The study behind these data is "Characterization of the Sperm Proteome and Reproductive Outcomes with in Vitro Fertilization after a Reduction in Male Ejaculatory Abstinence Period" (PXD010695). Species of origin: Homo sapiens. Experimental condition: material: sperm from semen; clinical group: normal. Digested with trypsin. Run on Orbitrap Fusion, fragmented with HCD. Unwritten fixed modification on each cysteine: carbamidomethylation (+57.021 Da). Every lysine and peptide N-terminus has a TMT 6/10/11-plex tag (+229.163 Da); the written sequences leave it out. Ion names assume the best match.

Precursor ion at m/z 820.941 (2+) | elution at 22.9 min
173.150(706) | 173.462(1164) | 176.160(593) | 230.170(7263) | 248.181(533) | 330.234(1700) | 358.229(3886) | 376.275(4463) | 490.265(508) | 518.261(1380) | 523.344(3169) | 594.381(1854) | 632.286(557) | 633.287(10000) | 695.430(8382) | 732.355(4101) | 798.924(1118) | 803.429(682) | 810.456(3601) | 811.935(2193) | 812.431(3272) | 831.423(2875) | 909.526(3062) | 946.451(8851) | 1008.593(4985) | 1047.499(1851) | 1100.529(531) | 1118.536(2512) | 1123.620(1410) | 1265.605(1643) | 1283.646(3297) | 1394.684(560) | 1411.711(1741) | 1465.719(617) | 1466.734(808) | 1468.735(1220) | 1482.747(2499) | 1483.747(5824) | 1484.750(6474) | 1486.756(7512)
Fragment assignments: 376.275 -> y1 +K; 523.344 -> y2 +F; 594.381 -> y3 +A; 695.430 -> y4 +T; 810.456 -> y5 +D; 909.526 -> y6 +V; 1008.593 -> y7 +V; 1123.620 -> y8 +D; 1283.646 -> y9 +C; 358.229 -> b1 +Q; 518.261 -> b2 +C; 633.287 -> b3 +D; 732.355 -> b4 +V; 831.423 -> b5 +V; 946.451 -> b6 +D; 1047.499 -> b7 +T; 1118.536 -> b8 +A; 1265.605 -> b9 +F; 1100.529 -> b8-H2O; 330.234 -> a1; 490.265 -> a2; 803.429 -> a5; 811.935 -> prec-H2O++; 812.431 -> prec-NH3++; 230.170 -> whole tag
Hits:
#1 QCDVVDTAFK	99%
Elemental formula: C66[13C]8H119N15[15N]2O22S; Theoretical neutral mass: 1639.8645 Da; Matched intensity: 73%; Bond coverage: 9 of 9; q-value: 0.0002; From protein: Tektin-1 (TEKT1, Q969V4); Organism: Homo sapiens; Neutral mass: 1639.867 Da; Stretches of unproven order: none